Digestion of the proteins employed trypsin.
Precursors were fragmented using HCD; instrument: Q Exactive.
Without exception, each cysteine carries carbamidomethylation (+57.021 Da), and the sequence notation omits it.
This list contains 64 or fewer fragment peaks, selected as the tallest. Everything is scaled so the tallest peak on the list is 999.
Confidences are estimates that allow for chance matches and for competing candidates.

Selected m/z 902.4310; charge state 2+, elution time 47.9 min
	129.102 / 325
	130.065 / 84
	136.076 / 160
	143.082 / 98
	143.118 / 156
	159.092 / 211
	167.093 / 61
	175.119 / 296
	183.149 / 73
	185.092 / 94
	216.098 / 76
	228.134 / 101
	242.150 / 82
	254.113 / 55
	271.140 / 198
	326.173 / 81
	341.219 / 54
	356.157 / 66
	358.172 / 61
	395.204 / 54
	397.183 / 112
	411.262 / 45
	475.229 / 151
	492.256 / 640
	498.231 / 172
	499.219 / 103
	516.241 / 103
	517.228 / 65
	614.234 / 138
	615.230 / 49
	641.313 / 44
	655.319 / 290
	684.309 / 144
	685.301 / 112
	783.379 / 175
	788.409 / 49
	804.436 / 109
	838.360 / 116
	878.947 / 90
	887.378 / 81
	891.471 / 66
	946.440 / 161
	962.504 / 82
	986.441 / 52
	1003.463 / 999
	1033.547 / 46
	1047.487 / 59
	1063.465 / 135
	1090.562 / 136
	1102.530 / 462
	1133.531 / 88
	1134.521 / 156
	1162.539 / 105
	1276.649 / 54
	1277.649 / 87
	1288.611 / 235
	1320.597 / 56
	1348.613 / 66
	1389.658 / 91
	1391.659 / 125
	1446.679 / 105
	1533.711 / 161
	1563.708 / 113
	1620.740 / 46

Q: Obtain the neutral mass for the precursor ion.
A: With 1.00728 as the proton mass, (m/z − 1.00728) × 2 = 1802.847 Da.

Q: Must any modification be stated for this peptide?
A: Yes, the peptide carries carbamylation on the N-terminus.

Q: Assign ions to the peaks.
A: {"y(8)": 1003.463, "y(4)": 492.256, "y(9)": 1102.530, "y(1)": 175.119, "y(5)": 655.319, "y(10)": 1288.611, "immonium W": 159.092, "b(2)": 271.140, "y(6)": 783.379, "b(5)-H2O": 498.231, "y(13)": 1533.711, "y(7)": 946.440, "immonium Y": 136.076, "y(4)-NH3": 475.229, "b(6)-H2O": 684.309, "b(4)-H2O": 397.183, "y(12)": 1446.679, "b(5)": 516.241, "b(5)-NH3": 499.219, "b(1)": 143.082, "y(11)": 1389.658, "QS internal": 216.098, "b(3)": 358.172, "b(2)-NH3": 254.113, "y(3)": 395.204, "y(8)-NH3": 986.441}

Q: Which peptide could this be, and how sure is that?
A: (carb)-VQSGTWVGYQYPGYR (confidence 85%)

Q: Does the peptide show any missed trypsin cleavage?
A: No missed cleavages.